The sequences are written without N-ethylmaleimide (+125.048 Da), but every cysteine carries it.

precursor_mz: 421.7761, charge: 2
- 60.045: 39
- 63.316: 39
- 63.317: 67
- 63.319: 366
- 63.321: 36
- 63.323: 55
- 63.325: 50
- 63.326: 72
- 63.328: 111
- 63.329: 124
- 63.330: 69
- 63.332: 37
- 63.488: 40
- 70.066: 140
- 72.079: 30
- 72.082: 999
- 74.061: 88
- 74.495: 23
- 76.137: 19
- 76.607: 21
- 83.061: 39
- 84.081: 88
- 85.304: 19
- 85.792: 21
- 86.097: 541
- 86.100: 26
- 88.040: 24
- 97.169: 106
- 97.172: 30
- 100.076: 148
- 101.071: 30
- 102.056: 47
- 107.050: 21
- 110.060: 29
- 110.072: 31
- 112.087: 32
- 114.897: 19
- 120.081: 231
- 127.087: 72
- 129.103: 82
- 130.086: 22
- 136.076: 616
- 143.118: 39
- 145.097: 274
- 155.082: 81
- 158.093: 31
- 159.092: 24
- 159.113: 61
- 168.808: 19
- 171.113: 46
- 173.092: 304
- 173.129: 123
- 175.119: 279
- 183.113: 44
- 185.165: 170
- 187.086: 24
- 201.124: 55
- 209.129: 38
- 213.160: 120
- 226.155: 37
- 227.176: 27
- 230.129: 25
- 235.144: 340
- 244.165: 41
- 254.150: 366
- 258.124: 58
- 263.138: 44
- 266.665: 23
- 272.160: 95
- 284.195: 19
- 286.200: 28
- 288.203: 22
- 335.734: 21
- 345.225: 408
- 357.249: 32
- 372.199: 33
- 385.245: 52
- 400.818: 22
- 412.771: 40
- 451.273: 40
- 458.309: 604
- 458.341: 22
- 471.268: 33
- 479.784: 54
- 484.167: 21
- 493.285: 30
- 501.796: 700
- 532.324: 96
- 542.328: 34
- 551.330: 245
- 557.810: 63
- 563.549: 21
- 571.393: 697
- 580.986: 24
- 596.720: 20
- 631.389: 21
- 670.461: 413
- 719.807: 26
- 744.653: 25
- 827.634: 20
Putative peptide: ATVLLGIR (0.99)
PTMs: none
Molecular formula: C38H71N11O10
Share of listed intensity explained: 54%
Backbone bonds with an ion: 6 of 7
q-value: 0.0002
From protein: RNA helicase (Gem3, Q9V3C4)
Protein positions: 233-240
Organism: Drosophila melanogaster
Neutral mass: 841.538 Da
Labelled peaks:
m/z 175.119: y1
m/z 288.203: y2
m/z 345.225: y3
m/z 458.309: y4
m/z 571.393: y5
m/z 286.200: y5++
m/z 670.461: y6
m/z 335.734: y6++
m/z 173.092: b2
m/z 272.160: b3
m/z 385.245: b4
m/z 158.093: y1-NH3
m/z 155.082: b2-H2O
m/z 254.150: b3-H2O
m/z 145.097: a2
m/z 244.165: a3
m/z 357.249: a4
m/z 412.771: precursor-H2O++
m/z 143.118: int(LG-CO)
m/z 171.113: int(LG)
m/z 173.129: int(TV-CO)
m/z 183.113: int(TV-H2O)
m/z 185.165: int(VL-CO)
m/z 201.124: int(TV)
m/z 213.160: int(VL)
m/z 227.176: int(LL)
m/z 284.195: int(LLG)
m/z 72.082: imm(V)
m/z 74.061: imm(T)
m/z 86.097: imm(L/I)
m/z 112.087: imm(R-NH3)

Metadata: Sample species: Drosophila melanogaster. The sample: strain: S2R+; material: cells; genotype: control knockdown (lacZ dsRNA). The peptides result from digestion with trypsin. Mass spectrometer: Q Exactive Plus. Fragmentation method: HCD.